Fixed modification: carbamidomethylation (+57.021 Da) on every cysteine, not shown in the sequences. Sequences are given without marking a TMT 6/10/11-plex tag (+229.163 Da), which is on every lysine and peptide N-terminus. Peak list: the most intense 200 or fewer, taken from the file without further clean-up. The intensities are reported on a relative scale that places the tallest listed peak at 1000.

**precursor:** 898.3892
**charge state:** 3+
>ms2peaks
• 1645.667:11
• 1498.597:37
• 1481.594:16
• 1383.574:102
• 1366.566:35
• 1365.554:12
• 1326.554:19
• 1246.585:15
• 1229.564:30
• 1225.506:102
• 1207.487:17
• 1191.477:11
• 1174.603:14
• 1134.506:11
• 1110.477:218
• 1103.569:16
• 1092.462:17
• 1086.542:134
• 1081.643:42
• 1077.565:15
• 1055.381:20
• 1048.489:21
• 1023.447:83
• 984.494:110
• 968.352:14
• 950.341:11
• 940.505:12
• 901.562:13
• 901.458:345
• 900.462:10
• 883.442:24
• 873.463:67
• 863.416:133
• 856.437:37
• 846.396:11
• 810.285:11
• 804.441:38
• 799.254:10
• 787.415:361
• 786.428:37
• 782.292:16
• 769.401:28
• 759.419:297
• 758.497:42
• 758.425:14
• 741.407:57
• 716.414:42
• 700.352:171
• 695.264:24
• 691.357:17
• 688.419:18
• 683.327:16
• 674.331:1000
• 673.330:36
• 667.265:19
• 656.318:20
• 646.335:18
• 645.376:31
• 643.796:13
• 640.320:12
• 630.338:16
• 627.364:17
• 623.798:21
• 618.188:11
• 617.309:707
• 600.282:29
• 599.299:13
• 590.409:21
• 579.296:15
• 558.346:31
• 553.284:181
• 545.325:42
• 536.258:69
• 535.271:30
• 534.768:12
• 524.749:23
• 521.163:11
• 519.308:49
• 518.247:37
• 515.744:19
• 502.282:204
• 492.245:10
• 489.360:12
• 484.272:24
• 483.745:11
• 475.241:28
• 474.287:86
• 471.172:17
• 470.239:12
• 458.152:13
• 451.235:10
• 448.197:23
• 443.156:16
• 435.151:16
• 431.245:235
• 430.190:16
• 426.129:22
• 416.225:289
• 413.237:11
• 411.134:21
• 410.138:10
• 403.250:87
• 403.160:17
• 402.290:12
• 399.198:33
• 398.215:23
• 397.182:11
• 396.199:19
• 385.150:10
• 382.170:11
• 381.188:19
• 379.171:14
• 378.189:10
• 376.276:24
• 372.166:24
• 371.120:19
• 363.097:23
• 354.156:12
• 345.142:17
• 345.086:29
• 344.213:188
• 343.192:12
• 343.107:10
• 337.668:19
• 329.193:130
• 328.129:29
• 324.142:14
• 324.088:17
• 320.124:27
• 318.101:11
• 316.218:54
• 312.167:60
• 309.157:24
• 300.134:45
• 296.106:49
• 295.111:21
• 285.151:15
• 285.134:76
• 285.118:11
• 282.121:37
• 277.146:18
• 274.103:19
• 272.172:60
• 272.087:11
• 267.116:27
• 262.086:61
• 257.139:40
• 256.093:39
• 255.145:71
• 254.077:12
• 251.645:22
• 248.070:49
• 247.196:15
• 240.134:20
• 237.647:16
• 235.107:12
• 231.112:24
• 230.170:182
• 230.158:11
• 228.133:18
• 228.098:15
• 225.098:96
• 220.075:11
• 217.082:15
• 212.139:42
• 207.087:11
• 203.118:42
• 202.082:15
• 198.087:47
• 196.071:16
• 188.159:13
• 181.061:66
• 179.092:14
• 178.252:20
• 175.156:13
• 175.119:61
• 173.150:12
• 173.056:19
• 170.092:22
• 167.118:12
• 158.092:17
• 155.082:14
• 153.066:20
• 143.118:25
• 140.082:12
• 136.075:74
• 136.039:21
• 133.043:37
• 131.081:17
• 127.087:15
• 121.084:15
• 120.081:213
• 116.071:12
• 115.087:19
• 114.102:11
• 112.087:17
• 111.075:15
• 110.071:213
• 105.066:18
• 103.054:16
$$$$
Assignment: NSADGLNM(+15.99)FDGTDSCYFHSGPR (secure, 99%)
Modified residues: oxidation on M8 | Elemental formula: C110[13C]4H166N31[15N]O40S2 | Theoretical neutral mass: 2692.1485 Da | Precursor error: -1.0 ppm | Share of listed intensity explained: 75% | Bonds covered: 21 of 21 | Protein match: 1,4-alpha-glucan-branching enzyme (GBE1, Q04446) | Taxon: Homo sapiens
Interpreted peaks:
175.119: y1
272.172: y2
329.193: y3
416.225: y4
553.284: y5
277.146: y5++
700.352: y6
863.416: y7
1023.447: y8
1110.477: y9
1225.506: y10
1326.554: y11
1383.574: y12
1498.597: y13
1645.667: y14
344.213: b1
431.245: b2
502.282: b3
617.309: b4
674.331: b5
787.415: b6
901.458: b7
1048.489: b8
158.092: y1-NH3
255.145: y2-NH3
312.167: y3-NH3
398.215: y4-H2O
399.198: y4-NH3
535.271: y5-H2O
536.258: y5-NH3
683.327: y6-NH3
846.396: y7-NH3
1092.462: y9-H2O
1207.487: y10-H2O
1365.554: y12-H2O
413.237: b2-H2O
484.272: b3-H2O
599.299: b4-H2O
600.282: b4-NH3
656.318: b5-H2O
769.401: b6-H2O
883.442: b7-H2O
984.494: b8-CH4SO
1246.585: b10-CH4SO
316.218: a1
403.250: a2
474.287: a3
646.335: a5
759.419: a6
873.463: a7
127.087: internal GP-CO
155.082: internal GP
173.056: internal DG
207.087: internal HS-H2O
217.082: internal TD
220.075: internal SC-CO
225.098: internal HS
228.133: internal LN
248.070: internal SC
256.093: internal SAD-H2O
257.139: internal FH-CO
262.086: internal NM(+15.99)
267.116: internal M(+15.99)F-CO
274.103: internal SAD
282.121: internal HSG
285.134: internal FH
295.111: internal M(+15.99)F
320.124: internal FDG
345.086: internal DSC-H2O
354.156: internal FHS-H2O
363.097: internal DSC
372.166: internal FHS
379.171: internal HSGP
410.138: internal M(+15.99)FD
411.134: internal SCY
448.197: internal YFH
471.172: internal CYF
110.071: H immonium
112.087: R-NH3 immonium
120.081: F immonium
133.043: C(cam) immonium
136.075: Y immonium
230.170: intact tag
111.075: H immonium isotope
121.084: F immonium isotope

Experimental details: The biological material was derived from Homo sapiens. Sample details: material: secretome (cell culture supernatant). Enzyme: trypsin. Tandem mass spectra were obtained on Q Exactive.